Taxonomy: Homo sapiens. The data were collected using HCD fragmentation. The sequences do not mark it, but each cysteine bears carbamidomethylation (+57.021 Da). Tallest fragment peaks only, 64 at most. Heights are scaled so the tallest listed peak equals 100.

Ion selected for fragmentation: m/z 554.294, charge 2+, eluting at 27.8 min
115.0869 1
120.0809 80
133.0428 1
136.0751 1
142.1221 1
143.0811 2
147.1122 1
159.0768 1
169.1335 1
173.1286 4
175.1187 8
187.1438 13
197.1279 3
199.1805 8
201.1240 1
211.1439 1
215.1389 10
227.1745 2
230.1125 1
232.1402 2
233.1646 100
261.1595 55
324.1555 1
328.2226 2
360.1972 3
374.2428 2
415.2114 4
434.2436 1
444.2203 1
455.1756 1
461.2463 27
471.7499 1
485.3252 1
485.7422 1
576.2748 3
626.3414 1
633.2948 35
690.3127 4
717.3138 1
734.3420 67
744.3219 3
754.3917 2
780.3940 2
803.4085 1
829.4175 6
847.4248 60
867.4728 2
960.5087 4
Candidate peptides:
1. FLLTGDTQGR - confident, 99%
Monoisotopic mass: 1106.5720 Da; Share of listed intensity explained: 93%; Backbone bonds with an ion: 9 of 9; Neutral mass: 1106.573 Da
Matched peaks: 233.1646 = a2 | 120.0809 = Imm-F | 734.3420 = y7 | 847.4248 = y8 | 261.1595 = b2 | 633.2948 = y6 | 461.2463 = y4 | 187.1438 = int(LT-CO) | 215.1389 = int(LT) | 199.1805 = int(LL-CO) | 175.1187 = y1 | 829.4175 = y8-H2O | 960.5087 = y9 | 415.2114 = y8-H2O++ | 197.1279 = int(LT-H2O) | 360.1972 = y3 | 576.2748 = y5 | 374.2428 = b3 | 227.1745 = int(LL) | 232.1402 = y2 | 328.2226 = int(LLT) | 230.1125 = int(TQ) | 717.3138 = y7-NH3 | 471.7499 = y9-H2O++ | 159.0768 = int(TG) | 444.2203 = y4-NH3